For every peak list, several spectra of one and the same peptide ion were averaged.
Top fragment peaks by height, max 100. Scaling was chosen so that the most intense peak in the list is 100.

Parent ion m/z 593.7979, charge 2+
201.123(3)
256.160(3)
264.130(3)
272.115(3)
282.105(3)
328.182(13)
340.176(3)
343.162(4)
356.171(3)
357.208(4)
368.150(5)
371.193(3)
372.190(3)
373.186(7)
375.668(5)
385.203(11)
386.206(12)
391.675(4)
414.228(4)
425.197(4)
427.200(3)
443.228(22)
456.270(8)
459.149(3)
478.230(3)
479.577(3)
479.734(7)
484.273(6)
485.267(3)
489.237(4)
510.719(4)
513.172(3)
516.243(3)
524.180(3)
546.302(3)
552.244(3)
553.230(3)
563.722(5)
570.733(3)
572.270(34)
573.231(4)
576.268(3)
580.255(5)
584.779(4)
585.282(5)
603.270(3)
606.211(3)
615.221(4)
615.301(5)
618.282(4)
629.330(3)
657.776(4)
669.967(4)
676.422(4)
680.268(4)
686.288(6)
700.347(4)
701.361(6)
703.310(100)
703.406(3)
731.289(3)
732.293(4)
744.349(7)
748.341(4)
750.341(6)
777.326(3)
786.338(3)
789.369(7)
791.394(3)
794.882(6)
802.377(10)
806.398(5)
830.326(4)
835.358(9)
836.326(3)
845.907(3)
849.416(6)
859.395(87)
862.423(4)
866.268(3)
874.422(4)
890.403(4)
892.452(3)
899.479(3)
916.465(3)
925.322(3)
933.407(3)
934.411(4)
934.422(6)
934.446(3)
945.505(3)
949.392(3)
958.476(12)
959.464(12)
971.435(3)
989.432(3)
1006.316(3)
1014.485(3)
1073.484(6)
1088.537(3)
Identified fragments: 201.123 -> a2; 256.160 -> int. VGV; 272.115 -> int. DVG; 328.182 -> b3; 357.208 -> a4; 371.193 -> int. DVGV; 385.203 -> b4; 386.206 -> y3; 443.228 -> y4; 456.270 -> a5; 479.734 -> y9^2; 484.273 -> b5; 572.270 -> y5; 584.779 -> precursor-18^2; 585.282 -> precursor-17^2; 615.301 -> b6; 686.288 -> y6-17; 703.310 -> y6; 744.349 -> b7; 802.377 -> y7; 859.395 -> y8; 958.476 -> y9; 959.464 -> y9 M+1; 1073.484 -> y10
Proposed peptide: LDVGVMEGPNR - very high
Elemental formula: C49H83N15O17S; Theoretical neutral mass: 1185.5812 Da; Matched intensity: 57%; Stretches of unproven order: P9-R11

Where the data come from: In terms of species, the sample is from Zea mays. Fragmentation technique: CID.